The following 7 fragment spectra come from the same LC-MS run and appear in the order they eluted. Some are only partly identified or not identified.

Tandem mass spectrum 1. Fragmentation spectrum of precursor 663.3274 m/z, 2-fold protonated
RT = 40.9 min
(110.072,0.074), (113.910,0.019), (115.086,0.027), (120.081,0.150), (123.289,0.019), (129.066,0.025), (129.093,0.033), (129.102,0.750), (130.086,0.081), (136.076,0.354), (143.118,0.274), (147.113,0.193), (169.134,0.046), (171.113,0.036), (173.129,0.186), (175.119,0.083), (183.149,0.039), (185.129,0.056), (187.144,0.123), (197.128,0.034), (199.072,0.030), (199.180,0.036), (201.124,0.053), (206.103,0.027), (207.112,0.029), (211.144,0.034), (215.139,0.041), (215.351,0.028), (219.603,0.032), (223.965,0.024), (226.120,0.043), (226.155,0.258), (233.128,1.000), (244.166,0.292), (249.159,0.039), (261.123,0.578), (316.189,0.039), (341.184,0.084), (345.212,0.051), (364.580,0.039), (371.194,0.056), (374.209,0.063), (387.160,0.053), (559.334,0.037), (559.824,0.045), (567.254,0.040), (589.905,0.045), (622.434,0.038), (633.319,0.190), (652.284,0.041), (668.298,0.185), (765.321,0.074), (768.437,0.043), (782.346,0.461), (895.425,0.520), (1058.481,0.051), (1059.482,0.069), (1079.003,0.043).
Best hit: GIPYLNTYD(+57.02)GR
Match probability: 0.70
Other contenders: none close
Matched peaks: 895.43 (y7), 782.35 (y6), 136.08 (immonium Y), 143.12 (a2), 668.30 (y5), 175.12 (y1), 765.32 (y6-NH3), 374.21 (int(IPY)), 387.16 (y3-NH3), 1058.48 (y8), 567.25 (y4), 171.11 (b2)

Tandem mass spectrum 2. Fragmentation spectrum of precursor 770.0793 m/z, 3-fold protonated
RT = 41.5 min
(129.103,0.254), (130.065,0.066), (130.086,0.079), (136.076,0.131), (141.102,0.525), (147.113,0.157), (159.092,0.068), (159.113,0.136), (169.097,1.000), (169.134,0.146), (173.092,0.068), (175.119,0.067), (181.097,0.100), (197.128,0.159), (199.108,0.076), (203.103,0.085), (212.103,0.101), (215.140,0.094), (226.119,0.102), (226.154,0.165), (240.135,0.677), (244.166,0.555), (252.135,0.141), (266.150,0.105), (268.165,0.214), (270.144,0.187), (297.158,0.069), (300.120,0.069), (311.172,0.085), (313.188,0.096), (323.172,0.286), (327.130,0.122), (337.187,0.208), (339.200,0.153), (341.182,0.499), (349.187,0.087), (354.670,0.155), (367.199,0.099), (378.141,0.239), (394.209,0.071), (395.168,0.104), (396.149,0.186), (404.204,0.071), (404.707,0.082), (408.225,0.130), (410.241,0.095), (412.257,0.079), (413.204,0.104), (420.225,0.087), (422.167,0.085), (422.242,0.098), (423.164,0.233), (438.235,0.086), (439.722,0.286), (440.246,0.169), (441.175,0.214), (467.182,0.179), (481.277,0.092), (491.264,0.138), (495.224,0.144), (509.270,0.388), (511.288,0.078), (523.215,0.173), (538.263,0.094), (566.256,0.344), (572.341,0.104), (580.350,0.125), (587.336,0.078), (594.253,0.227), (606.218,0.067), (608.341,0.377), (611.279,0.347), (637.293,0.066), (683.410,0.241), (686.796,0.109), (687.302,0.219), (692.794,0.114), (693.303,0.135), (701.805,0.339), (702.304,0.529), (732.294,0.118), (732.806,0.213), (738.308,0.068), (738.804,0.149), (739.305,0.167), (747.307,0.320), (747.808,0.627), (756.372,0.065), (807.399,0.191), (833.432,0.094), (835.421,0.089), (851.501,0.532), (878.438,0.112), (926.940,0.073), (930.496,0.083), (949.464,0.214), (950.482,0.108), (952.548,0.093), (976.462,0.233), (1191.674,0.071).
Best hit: GPGGD(+57.02)VAPVAAPAPAATPAPTAAVPK
Match probability: 0.30
Other contenders: (+57.02)-GPGGDVAPVAAPAPAATPAPTAAVPK 0.05
Matched peaks (top candidate): 244.17 (y2), 851.50 (y9), 611.28 (b7), 129.10 (y1-H2O), 683.41 (y7), 423.16 (b5-H2O), 441.18 (b5), 807.40 (b9), 226.15 (y2-H2O), 147.11 (y1), 878.44 (b10), 212.10 (b3), 952.55 (y10), 130.09 (y1-NH3), 587.34 (y13-H2O^2+), 1191.67 (y13)

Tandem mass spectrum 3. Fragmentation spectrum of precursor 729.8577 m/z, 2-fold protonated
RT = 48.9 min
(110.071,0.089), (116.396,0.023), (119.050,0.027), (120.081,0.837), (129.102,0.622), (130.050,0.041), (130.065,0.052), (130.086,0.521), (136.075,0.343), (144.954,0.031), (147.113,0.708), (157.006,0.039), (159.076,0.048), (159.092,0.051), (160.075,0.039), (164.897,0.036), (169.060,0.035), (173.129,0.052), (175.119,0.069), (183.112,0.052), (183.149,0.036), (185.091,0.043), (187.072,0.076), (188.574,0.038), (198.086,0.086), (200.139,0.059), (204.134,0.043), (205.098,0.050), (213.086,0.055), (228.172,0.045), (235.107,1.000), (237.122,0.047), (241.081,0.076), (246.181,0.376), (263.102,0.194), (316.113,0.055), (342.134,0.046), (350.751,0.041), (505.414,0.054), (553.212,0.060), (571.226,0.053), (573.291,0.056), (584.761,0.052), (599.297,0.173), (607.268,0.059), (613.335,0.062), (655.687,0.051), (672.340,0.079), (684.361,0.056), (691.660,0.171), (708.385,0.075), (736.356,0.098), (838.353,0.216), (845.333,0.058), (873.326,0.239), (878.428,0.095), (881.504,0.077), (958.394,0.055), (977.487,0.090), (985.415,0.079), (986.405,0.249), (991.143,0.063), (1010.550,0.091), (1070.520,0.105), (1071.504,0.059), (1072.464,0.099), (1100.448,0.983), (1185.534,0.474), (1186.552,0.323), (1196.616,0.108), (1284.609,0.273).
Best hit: DFGEETTALNIVK and a sodium ion in place of a proton (+21.982 Da), position not fixed by the fragments
Match probability: 0.90
Other contenders: none close
Matched peaks: 235.11 (a2), 1100.45 (b10), 120.08 (immonium F), 147.11 (y1), 129.10 (y1-H2O), 130.09 (y1-NH3), 246.18 (y2), 986.41 (b9), 873.33 (b8), 263.10 (b2), 1196.62 (y11), 1010.55 (y9), 672.34 (y12^2+), 187.07 (int(GE)), 845.33 (a8), 205.10 (int(FG)), 159.08 (int(GE-CO)), 228.17 (y2-H2O), 169.06 (int(GE-H2O))

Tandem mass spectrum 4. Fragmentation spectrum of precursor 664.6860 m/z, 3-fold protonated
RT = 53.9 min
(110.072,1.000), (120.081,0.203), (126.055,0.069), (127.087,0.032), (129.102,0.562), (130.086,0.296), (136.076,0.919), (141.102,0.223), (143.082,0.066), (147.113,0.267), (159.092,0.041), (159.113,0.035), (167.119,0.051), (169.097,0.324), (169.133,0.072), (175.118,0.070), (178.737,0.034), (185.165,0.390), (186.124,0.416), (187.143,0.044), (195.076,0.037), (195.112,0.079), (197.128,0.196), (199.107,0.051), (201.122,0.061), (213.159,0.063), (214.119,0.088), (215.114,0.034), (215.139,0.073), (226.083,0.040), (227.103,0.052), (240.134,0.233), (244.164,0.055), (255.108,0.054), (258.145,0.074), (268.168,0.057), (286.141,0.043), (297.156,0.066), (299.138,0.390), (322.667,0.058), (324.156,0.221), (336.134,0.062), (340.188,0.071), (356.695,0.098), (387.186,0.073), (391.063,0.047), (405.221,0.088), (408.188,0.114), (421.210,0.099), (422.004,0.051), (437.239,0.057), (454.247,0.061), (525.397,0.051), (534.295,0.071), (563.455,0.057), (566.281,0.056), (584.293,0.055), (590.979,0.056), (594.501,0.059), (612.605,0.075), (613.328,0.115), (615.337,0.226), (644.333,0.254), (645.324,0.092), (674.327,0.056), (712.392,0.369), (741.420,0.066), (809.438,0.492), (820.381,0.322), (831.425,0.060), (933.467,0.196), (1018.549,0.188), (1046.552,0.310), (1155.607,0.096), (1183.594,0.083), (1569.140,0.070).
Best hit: VLQNDIDLLHPPPELEK plus a sodium ion in place of a proton (+21.982 Da), site not determined
Match probability: 0.90
Other contenders: none close
Matched peaks: 110.07 (immonium H), 129.10 (y1-H2O), 809.44 (y7), 185.17 (a2), 712.39 (y6), 820.38 (b7), 1046.55 (b9), 130.09 (y1-NH3), 147.11 (y1), 615.34 (y5), 324.16 (int(PPE)), 933.47 (b8), 1018.55 (a9), 421.21 (int(PPPE)), 356.70 (y6^2+), 1155.61 (a10), 405.22 (y7^2+), 1183.59 (b10), 258.15 (y2-H2O), 534.30 (int(PPPEL)), 340.19 (int(PEL)), 213.16 (b2), 437.24 (int(PPEL)), 566.28 (int(PPELE))

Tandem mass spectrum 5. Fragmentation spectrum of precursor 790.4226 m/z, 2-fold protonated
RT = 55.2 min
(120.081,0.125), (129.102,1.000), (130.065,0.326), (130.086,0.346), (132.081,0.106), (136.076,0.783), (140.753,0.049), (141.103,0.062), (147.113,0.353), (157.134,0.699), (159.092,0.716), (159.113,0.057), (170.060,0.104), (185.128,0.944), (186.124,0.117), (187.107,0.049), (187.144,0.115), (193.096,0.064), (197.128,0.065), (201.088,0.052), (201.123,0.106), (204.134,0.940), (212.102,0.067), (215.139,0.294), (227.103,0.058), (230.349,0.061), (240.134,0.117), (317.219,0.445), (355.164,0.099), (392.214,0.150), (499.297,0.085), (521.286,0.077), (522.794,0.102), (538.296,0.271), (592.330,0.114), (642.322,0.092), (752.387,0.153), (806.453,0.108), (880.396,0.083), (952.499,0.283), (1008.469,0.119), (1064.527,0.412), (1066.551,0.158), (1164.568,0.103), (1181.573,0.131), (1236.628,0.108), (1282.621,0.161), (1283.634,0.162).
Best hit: IALTDNSIVDQALGK and a sodium ion in place of a proton (+21.982 Da), position not fixed by the fragments
Match probability: 0.90
Other contenders: none close
Matched peaks: 129.10 (y1-H2O), 185.13 (b2), 204.13 (y2), 157.13 (a2), 317.22 (y3), 1064.53 (b10), 147.11 (y1), 130.09 (y1-NH3), 215.14 (int(LT)), 952.50 (y9), 1283.63 (y12 isotope), 1282.62 (y12), 1066.55 (y10), 752.39 (y7), 1181.57 (y11), 186.12 (y2-H2O), 187.14 (int(LT-CO)), 201.12 (int(SI)), 1164.57 (y11-NH3), 197.13 (int(LT-H2O)), 187.11 (y2-NH3)

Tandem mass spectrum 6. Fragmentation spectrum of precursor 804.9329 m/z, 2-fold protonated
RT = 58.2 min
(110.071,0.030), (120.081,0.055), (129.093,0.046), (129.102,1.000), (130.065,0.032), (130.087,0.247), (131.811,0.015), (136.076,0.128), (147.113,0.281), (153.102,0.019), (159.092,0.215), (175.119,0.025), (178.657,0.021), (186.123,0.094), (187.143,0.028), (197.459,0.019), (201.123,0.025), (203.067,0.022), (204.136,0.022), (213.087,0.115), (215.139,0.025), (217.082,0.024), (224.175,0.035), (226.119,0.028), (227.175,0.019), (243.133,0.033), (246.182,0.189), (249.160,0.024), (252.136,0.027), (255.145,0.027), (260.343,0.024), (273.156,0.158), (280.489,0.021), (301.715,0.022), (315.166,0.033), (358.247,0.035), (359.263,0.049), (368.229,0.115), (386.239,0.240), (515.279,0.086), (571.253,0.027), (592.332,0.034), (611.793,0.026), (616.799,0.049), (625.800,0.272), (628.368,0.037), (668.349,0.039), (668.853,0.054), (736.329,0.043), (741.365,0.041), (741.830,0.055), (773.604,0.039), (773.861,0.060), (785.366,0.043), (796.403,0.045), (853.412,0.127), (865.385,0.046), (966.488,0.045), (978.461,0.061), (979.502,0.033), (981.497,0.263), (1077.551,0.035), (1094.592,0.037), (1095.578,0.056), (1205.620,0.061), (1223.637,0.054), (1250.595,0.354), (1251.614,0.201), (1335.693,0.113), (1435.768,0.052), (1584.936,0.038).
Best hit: SGKIELPTWTDIVK, carrying a sodium ion in place of a proton (+21.982 Da) at an undetermined site
Match probability: 0.90
Other contenders: none close
Matched peaks: 129.10 (y1-H2O), 1250.60 (b11), 147.11 (y1), 625.80 (b11^2+), 981.50 (y8), 130.09 (y1-NH3), 386.24 (b4), 159.09 (immonium W), 246.18 (y2), 273.16 (b3), 368.23 (b4-H2O), 186.12 (int(GK)), 515.28 (b5), 1205.62 (y10-H2O), 1095.58 (b10-H2O), 1223.64 (y10), 668.85 (y11^2+), 359.26 (y3), 616.80 (b11-H2O^2+), 736.33 (int(PTWTD(+21.98)I)), 628.37 (b6), 1094.59 (y9), 1077.55 (y9-NH3), 358.25 (a4), 243.13 (int(IE)), 255.15 (b3-H2O), 215.14 (int(IE-CO))

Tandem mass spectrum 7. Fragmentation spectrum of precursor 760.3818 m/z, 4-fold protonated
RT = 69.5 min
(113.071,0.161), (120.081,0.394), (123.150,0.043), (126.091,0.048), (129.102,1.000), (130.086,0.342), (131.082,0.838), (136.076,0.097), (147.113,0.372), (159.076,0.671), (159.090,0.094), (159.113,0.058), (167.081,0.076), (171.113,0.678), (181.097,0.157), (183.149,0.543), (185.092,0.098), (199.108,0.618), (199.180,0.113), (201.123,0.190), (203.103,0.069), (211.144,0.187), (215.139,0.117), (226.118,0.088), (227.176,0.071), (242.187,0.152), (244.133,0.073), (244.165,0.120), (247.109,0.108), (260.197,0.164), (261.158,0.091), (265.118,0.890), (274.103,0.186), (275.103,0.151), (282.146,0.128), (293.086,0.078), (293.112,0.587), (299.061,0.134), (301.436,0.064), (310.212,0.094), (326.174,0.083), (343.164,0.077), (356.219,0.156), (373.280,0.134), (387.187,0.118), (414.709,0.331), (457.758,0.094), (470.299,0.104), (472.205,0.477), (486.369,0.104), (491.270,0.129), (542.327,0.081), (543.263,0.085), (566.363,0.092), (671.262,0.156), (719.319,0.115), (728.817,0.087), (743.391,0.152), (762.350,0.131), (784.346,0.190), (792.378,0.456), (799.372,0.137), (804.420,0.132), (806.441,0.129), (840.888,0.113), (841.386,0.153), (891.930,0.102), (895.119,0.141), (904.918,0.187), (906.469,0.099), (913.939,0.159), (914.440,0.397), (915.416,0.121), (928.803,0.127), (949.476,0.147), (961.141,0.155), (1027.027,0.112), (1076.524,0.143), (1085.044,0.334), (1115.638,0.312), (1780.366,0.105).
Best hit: ASPTTGDIKDILGSVGAETEDSQIELLLK + a calcium ion in place of two protons (+37.947 Da) (site open)
Match probability: 0.40
Other contenders: none close
Matched peaks: 129.10 (y1-H2O), 131.08 (a2), 159.08 (b2), 472.21 (int(PTTGD)), 792.38 (y14^2+), 147.11 (y1), 130.09 (y1-NH3), 274.10 (int(TGD)), 260.20 (y2), 913.94 (y17^2+), 242.19 (y2-H2O), 373.28 (y3), 491.27 (y8^2+), 387.19 (int(SPTT)), 1027.03 (y19^2+), 470.30 (int(IKDI)), 486.37 (y4)

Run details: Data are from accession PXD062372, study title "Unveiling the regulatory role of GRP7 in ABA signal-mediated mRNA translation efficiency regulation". Sample species: Arabidopsis thaliana. Sample details: material: seedlings, 3 days old; strain: Col-0; genotype: pACTIN2::FLAG-eL18y transgenic; extract: anti-FLAG immunoprecipitate; method: in-gel digest, nanoLC-MS/MS Q Exactive. The protease used was trypsin. Which fragmentation method? HCD.